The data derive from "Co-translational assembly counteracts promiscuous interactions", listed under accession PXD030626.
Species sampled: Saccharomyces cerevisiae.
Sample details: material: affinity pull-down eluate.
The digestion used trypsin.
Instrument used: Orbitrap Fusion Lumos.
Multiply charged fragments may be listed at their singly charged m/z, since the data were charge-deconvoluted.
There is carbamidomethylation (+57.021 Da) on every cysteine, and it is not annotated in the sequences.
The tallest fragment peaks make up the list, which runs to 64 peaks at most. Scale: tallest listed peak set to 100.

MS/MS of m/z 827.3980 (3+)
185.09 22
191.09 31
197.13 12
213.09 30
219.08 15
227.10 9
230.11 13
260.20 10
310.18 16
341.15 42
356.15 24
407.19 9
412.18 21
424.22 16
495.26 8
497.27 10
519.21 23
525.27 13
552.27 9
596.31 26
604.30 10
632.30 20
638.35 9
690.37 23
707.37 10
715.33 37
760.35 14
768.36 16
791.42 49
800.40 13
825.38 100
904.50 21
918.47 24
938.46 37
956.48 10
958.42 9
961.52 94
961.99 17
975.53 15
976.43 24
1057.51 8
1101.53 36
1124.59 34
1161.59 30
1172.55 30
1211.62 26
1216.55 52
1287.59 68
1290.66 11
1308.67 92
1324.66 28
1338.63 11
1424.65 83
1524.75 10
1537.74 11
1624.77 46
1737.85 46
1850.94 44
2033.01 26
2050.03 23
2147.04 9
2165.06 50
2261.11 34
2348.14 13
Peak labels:
| m/z | ion |
|---|---|
| 310.18 | y2 |
| 424.22 | y3 |
| 495.26 | y4 |
| 596.31 | y5 |
| 768.36 | y7 |
| 825.38 | y8 |
| 938.46 | y9 |
| 1101.53 | y10 |
| 1216.55 | y11 |
| 1287.59 | y12 |
| 1424.65 | y13 |
| 1537.74 | y14 |
| 1624.77 | y15 |
| 1737.85 | y16 |
| 1850.94 | y17 |
| 2050.03 | y19 |
| 2165.06 | y20 |
| 219.08 | b2 |
| 407.19 | y3-17 |
| 2033.01 | y19-17 |
| 2147.04 | y20-18 |
| 191.09 | a2 |
| 185.09 | internal SP |
| 213.09 | internal PD |
| 341.15 | internal PDQ |
| 412.18 | internal PDQA |
| 525.27 | internal PDQAL |
| 638.35 | internal PDQALL |
Assignment: MSPDQALLSLHADYIGGDTANYK (prob. 99%)
Elemental formula: C108H166N28O37S
Monoisotopic mass: 2479.1689 Da
Precursor mass error: +1.3 ppm
Share of listed intensity explained: 52%
Backbone bonds with an ion: 18 of 22
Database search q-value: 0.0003
Organism: Saccharomyces cerevisiae
Residues the ladder does not order: M1-S2, Q5-A6, G17-D18, Y22-K23